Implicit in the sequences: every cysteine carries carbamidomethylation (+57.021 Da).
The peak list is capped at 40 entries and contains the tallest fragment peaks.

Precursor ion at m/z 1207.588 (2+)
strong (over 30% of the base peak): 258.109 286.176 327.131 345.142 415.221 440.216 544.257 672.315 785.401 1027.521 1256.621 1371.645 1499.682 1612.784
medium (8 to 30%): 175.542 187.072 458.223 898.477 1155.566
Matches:
1) DAASLESQLQDTQELLQEETR[+10.0083] (confidence 99%)
Calculated mass: 2413.1484 Da
Precursor neutral mass: 2413.161 Da
Stretches of unproven order: D1-A2, E6-Q8, L9-Q10, T20-R21
Peak annotations: b2 = 187.072 | b3 = 258.109 | y2 = 286.176 | b4-H2O = 327.131 | b4 = 345.142 | y3 = 415.221 | b5-H2O = 440.216 | b5 = 458.223 | y4 = 544.257 | y5 = 672.315 | y6 = 785.401 | y7 = 898.477 | y8 = 1027.521 | y9 = 1155.566 | y10 = 1256.621 | y11 = 1371.645 | y13 = 1612.784

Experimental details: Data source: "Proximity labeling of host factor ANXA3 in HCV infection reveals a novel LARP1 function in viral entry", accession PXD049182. SILAC-labeled Huh7.5 cells, biotin labeling, streptavidin pull-down of mixed light/heavy lysates, SDS-PAGE and in-gel trypsin digestion; nanoAcquity C18 60 min gradient, Q Exactive DDA top15 HCD. Sample details: organism: Homo sapiens; hepatitis C virus; strain: Huh7.5; material: cell lysate streptavidin pull-down; extract: biotinylated proteins, streptavidin enrichment, in-gel trypsin digest. The sample was digested using trypsin. Measured on Q Exactive (HCD).